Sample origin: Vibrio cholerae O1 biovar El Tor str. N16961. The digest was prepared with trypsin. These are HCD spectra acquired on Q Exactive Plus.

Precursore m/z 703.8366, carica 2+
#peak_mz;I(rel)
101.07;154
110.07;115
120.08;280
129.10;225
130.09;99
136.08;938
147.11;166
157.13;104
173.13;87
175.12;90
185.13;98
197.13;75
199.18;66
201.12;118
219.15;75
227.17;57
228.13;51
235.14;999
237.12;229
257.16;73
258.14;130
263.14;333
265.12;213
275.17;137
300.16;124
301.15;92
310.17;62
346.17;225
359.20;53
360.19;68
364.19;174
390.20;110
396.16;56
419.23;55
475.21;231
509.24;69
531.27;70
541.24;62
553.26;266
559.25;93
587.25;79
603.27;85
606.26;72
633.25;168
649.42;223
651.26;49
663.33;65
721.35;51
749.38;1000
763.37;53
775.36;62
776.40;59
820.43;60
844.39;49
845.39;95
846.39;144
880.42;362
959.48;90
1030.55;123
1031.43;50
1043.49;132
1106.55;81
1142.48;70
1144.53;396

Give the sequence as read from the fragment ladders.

The precursor ion at m/z 703.8366 carries charge 2+, so its neutral mass is 1405.659 Da.

The y-ion series, read from the C-terminus, with a start of 19.018 (water plus a proton):
y1 147.11: +128.09 = K
y2 275.17: +128.06 = Q
y3 390.20: +115.03 = D
y4 553.26: +163.06 = Y
y6 749.38: +196.12 = a gap consistent with P + V
y7 880.42: +131.04 = M
y8 1043.49: +163.07 = Y
y9 1144.53: +101.04 = T
Subtracting the last y ion from MH+: 262.14 = a gap consistent with V + Y

In the b series, reading runs from the N-terminus and begins at a proton (1.007):
b2 263.14: +262.13 = a gap consistent with V + Y
b3 364.19: +101.05 = T

So far the sequence reads <gap 262.13>TYM<gap 196.12>YDQK, with masses in place of the unread parts.

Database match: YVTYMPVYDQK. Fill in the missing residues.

YV accounts for the 262.13 gap (calc. 262.132).
PV accounts for the 196.12 gap (calc. 196.121).
Its calculated mass is 1405.659 Da, and the precursor gives 1405.659.

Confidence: near certain, 99%
Annotated peaks: 147.11 y1, 275.17 y2, 390.20 y3, 553.26 y4, 749.38 y6, 880.42 y7, 1043.49 y8, 1144.53 y9, 263.14 b2, 364.19 b3, 129.10 y1-H2O, 130.09 y1-NH3, 257.16 y2-H2O, 258.14 y2-NH3, 346.17 b3-H2O, 509.24 b4-H2O, 235.14 a2, 173.13 internal-VT-CO, 197.13 internal-PV, 201.12 internal-VT, 237.12 internal-TY-CO, 265.12 internal-TY, 360.19 internal-PVY, 396.16 internal-TYM, 475.21 internal-PVYD, 603.27 internal-PVYDQ, 101.07 Q immonium, 136.08 Y immonium